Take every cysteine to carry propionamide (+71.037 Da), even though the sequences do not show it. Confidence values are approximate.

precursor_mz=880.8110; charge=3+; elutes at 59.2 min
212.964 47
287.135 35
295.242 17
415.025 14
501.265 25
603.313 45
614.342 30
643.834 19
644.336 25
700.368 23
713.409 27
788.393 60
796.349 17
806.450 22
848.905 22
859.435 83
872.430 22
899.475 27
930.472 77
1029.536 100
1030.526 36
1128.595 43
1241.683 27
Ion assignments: y5+ at 603.313; y7+ at 788.393; y8+ at 859.435; y9+ at 930.472; y10+ at 1029.536; y11+ at 1128.595; y12+ at 1241.683; b3+ at 287.135; b8+ at 899.475; b12++ at 643.834; b13++ at 700.368; b15++ at 806.450; b12++ isotope at 644.336
Ranked matches: {"TANLKEEISKGDILVVAAGQPEMVK": "probable, 90%"}
Modified residues: none
Molecular formula: C115H198N30O38S
Share of listed intensity explained: 70%
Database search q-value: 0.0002
From protein: C-1-tetrahydrofolate synthase, cytoplasmic (MTHFD1, A4FUD0)
Location: 199-223
Organism: Bos taurus
Precursor neutral mass: 2639.411 Da
Order taken from the database: T1-N3, L4-I8, S9-D12, G19-Q20, P21-K25

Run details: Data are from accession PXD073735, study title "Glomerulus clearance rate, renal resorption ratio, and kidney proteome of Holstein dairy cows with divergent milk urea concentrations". The sample comes from Bos taurus. Conditions of this sample: strain: German Holstein; material: kidney cortex and medulla; medium: total mixed ration, 15% crude protein. Proteins were subjected to digestion with trypsin. Spectra were acquired on Q Exactive HF.